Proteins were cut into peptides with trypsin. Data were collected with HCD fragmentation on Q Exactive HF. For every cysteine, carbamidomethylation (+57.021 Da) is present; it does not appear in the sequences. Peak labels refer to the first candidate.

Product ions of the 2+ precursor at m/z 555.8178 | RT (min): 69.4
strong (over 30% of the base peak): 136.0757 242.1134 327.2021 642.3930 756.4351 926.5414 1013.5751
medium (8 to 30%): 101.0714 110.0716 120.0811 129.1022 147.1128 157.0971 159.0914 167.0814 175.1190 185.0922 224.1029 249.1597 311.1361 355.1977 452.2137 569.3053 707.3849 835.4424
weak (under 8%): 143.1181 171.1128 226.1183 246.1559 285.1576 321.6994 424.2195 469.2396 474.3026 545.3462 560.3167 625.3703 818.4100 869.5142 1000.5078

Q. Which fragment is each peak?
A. 175.1190 -> y1 +R | 474.3026 -> y4 +SVI | 545.3462 -> y5 +A | 642.3930 -> y6 +P | 321.6994 -> y6²⁺ | 756.4351 -> y7 +N | 869.5142 -> y8 +L | 926.5414 -> y9 +G | 1013.5751 -> y10 +S | 185.0922 -> b2 +PS | 242.1134 -> b3 +G | 355.1977 -> b4 +L | 469.2396 -> b5 +N | 625.3703 -> y6-NH3 | 167.0814 -> b2-H2O | 224.1029 -> b3-H2O | 452.2137 -> b5-NH3 | 157.0971 -> a2 | 327.2021 -> a4 | 143.1181 -> int. GL-CO | 171.1128 -> int. GL | 285.1576 -> int. GLN

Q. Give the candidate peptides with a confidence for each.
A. PSGLNPASVIR
How sure: 0.99

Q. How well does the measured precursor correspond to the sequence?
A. Theoretical m/z = 555.8169, thus error = +1.6 ppm.